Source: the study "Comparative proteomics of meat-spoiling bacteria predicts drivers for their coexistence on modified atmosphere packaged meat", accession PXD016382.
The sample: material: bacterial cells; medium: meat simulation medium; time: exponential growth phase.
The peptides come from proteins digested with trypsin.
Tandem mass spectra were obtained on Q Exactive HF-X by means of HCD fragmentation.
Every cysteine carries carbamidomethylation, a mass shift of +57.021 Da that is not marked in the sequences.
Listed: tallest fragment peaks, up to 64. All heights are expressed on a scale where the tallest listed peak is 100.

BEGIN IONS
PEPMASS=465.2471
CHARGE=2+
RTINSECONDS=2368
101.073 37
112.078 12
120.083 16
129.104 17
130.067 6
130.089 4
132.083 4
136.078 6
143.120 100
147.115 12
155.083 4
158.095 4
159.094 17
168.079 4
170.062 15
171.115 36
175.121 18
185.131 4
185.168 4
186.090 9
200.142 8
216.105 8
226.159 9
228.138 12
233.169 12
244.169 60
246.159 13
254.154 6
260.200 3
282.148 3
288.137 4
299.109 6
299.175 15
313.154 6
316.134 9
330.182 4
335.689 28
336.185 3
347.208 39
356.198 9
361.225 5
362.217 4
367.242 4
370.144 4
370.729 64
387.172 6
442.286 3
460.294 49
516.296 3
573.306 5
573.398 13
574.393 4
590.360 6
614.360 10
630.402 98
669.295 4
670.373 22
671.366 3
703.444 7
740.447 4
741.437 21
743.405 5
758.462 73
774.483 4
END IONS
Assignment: WEALADPK
Confidence in the match: 0.90
Mods: none | Molecular formula: C43H64N10O13 | Calculated monoisotopic mass: 928.4654 Da | Matched intensity: 15% | Cleavages seen: 5 of 7 | Measured neutral mass: 928.480 Da | Order not fixed by the main ion series: L4-D6
Ions assigned: 147.115 is y(1), 244.169 is y(2), 614.360 is y(6), 743.405 is y(7), 316.134 is b(2), 387.172 is b(3), 129.104 is y(1)-H2O, 130.089 is y(1)-NH3, 226.159 is y(2)-H2O, 288.137 is a(2), 159.094 is immonium W